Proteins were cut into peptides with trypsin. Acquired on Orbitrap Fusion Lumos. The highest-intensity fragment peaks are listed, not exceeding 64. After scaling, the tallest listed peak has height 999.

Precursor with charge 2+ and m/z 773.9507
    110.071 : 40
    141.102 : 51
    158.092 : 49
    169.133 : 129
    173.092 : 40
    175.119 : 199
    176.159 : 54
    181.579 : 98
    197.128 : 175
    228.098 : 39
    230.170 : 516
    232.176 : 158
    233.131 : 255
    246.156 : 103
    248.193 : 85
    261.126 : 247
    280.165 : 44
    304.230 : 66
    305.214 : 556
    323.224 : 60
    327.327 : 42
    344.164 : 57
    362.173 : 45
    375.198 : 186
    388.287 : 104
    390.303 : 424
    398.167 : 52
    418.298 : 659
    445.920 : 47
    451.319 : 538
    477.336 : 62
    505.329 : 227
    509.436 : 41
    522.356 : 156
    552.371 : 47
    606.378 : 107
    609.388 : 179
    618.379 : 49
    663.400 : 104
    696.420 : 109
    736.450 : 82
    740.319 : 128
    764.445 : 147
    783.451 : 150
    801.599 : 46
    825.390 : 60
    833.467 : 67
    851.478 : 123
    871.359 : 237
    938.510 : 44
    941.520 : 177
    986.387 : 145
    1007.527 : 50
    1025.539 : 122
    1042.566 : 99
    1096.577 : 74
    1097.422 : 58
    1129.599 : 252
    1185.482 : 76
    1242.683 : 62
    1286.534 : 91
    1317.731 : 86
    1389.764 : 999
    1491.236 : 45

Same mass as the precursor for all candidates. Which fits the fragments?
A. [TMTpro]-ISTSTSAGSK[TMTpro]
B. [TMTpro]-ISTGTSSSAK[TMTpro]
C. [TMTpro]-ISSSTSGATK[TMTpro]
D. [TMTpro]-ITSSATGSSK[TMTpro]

Choice B ([TMTpro]-ISTGTSSSAK[TMTpro]). Per candidate, the matched b and y ions number 8 for A, 17 for B, 7 for C and 8 for D.

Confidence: firm, 99%
Fragment assignments:
305.214: intact tag
390.303: a1
418.298: b1
451.319: y1
477.336: a2
505.329: b2
522.356: y2
606.378: b3
609.388: y3
663.400: b4
696.420: y4
736.450: a5
764.445: b5
783.451: y5
833.467: b6-18
851.478: b6
938.510: b7
941.520: y7
1007.527: b8-18
1025.539: b8
1042.566: y8
1096.577: b9
1129.599: y9